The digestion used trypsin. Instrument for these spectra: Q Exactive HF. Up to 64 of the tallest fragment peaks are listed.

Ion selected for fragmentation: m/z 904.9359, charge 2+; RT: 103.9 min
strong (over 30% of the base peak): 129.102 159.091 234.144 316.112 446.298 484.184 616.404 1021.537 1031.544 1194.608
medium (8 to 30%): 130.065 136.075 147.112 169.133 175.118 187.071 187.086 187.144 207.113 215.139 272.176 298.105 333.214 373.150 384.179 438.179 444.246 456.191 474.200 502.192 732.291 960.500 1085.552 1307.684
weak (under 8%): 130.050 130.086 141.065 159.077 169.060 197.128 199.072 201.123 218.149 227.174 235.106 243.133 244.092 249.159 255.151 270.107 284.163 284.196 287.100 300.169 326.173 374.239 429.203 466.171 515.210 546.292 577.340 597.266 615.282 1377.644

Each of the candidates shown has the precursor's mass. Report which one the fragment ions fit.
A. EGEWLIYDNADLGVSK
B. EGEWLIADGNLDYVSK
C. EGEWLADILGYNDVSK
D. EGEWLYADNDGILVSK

(D)
Matched b and y ions per candidate: 9 for A, 9 for B, 9 for C and 13 for D.

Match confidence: near certain
Fragment annotation: 147.112 -> y1; 234.144 -> y2; 333.214 -> y3; 446.298 -> y4; 616.404 -> y6; 960.500 -> y9; 1031.544 -> y10; 1194.608 -> y11; 1307.684 -> y12; 187.071 -> b2; 316.112 -> b3; 502.192 -> b4; 615.282 -> b5; 129.102 -> y1-H2O; 130.086 -> y1-NH3; 169.060 -> b2-H2O; 298.105 -> b3-H2O; 484.184 -> b4-H2O; 597.266 -> b5-H2O; 159.077 -> a2; 474.200 -> a4; 207.113 -> int(YA-CO); 227.174 -> int(IL); 235.106 -> int(YA); 272.176 -> int(WL-CO); 284.196 -> int(GIL); 287.100 -> int(NDG); 300.169 -> int(WL); 373.150 -> int(GEW); 136.075 -> imm(Y); 159.091 -> imm(W)